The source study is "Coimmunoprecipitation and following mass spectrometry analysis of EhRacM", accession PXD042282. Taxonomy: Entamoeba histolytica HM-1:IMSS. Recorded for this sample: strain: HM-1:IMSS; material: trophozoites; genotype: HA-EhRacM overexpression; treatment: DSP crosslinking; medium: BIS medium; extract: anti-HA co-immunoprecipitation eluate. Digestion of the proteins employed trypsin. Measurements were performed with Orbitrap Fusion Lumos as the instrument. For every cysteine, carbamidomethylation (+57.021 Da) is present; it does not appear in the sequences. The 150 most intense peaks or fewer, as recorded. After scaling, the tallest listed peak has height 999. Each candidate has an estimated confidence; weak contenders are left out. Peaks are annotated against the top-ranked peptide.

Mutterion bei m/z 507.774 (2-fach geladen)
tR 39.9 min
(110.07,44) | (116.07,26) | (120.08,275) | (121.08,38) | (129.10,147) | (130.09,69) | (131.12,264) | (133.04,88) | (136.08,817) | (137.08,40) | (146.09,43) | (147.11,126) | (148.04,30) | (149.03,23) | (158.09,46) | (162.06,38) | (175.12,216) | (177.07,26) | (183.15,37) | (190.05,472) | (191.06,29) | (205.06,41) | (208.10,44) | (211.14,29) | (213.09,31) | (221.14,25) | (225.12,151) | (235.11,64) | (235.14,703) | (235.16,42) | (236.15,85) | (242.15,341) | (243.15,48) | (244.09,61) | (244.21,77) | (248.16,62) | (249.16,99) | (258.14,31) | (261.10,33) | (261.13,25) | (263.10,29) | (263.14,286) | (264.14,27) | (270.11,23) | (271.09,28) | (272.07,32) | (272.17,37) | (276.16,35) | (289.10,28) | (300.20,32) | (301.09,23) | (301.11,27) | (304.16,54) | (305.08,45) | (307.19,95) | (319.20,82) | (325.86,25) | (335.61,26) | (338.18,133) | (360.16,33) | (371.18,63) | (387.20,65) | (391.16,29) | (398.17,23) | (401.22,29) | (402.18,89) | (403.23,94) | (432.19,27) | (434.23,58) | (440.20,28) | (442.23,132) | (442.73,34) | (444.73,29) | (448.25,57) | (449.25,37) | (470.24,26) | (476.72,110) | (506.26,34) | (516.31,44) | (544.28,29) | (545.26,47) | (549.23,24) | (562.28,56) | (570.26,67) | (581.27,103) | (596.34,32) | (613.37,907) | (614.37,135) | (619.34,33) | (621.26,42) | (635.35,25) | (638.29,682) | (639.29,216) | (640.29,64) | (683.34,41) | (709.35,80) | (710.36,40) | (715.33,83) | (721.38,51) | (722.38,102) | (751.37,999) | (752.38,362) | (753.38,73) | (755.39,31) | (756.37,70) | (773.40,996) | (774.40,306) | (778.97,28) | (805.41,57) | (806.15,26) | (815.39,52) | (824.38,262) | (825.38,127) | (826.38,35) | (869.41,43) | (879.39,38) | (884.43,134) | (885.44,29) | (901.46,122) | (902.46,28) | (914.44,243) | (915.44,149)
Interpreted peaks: 175.12 (y1), 304.16 (y2), 403.23 (y3), 516.31 (y4), 613.37 (y5), 307.19 (y5++), 773.40 (y6), 387.20 (y6++), 901.46 (y7), 242.15 (b2), 402.18 (b3), 158.09 (y1-NH3), 596.34 (y5-NH3), 755.39 (y6-H2O), 756.37 (y6-NH3), 884.43 (y7-NH3), 442.23 (y7-H2O++), 225.12 (b2-NH3), 371.18 (internal-CPI), 470.24 (internal-CPIV), 133.04 (Imm-C(cam)), 243.15 (b2 isotope), 442.73 (y7-H2O++ isotope), 614.37 (y5 isotope), 774.40 (y6 isotope), 885.44 (y7-NH3 isotope), 902.46 (y7 isotope)
Call: IQCPIVER
Conf.: 99%
Mods: only the fixed ones
Elemental formula: C43H75N13O13S
Explained intensity: 31%
Bonds covered: 7 of 7
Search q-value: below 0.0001
Observed mass: 1013.533 Da
Residues the ladder does not order: none